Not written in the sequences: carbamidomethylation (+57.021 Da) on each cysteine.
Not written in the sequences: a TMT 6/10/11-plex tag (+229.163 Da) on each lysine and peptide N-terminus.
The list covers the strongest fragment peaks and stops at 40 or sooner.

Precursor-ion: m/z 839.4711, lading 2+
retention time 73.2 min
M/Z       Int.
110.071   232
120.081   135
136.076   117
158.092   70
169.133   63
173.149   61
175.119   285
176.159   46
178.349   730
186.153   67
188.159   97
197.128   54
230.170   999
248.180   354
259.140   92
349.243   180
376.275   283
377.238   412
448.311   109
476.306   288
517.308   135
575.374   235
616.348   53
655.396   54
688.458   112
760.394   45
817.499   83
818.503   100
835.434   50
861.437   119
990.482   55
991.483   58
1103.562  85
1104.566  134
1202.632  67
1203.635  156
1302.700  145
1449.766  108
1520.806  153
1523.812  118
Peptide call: FVVLETGGEAGITR, 0.99
Molecular formula: C72[13C]4H125N18[15N]O23
Calculated monoisotopic mass: 1676.9300 Da
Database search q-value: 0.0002
Source protein: Zinc finger CCCH-type antiviral protein 1 (ZC3HAV1, Q7Z2W4)
Residues: 49-62
Precursor neutral mass: 1676.928 Da
Fragment assignments:
120.08: imm(F)
158.09: y1-NH3
175.12: y1
230.17: intact tag
259.14: y2-NH3
349.24: a1
377.24: b1
448.31: a2
476.31: b2
517.31: y5
575.37: b3
688.46: b4
760.39: y8
817.50: b5
861.44: y9
990.48: y10
991.48: y10 isotope
1103.56: y11
1202.63: y12

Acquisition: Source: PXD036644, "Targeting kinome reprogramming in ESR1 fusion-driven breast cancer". The study covers Homo sapiens and Mus musculus. Conditions of this sample: material: patient-derived xenograft tumor; clinical group: ER-positive breast cancer; fraction: 05. Digestion of the proteins employed trypsin. The spectra come from LTQ Orbitrap, and fragmentation was by HCD.